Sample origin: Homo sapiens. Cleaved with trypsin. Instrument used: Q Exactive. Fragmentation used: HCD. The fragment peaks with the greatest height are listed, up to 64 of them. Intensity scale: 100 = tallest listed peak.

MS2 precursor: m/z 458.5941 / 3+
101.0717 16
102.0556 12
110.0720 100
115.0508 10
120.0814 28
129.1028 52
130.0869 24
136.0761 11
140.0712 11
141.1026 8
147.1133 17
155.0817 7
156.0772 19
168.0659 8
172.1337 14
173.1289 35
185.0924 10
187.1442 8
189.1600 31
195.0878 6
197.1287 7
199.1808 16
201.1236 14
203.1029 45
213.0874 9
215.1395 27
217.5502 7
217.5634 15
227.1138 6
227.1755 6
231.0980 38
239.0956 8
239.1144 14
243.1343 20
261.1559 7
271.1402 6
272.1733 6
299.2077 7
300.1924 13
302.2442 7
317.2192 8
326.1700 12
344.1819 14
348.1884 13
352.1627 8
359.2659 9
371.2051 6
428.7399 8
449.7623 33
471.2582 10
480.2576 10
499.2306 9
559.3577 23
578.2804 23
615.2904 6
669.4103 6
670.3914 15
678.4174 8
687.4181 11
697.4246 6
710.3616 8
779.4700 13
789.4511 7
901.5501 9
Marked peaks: y1 = 147.1133, y2 = 261.1559, y3 = 348.1884, y5 = 578.2804, b2 = 227.1755, b5 = 697.4246, y1-H2O = 129.1028, y1-NH3 = 130.0869, b6-NH3 = 779.4700, a2 = 199.1808, imm(E) = 102.0556
Matches:
* LLK(gg)DIVTESNK: 90%
PTMs: a diglycine remnant of ubiquitin on K3
Molecular formula: C59H104N16O21
Theoretical neutral mass: 1372.7562 Da
Protein's organism: Homo sapiens
Measured neutral mass: 1372.760 Da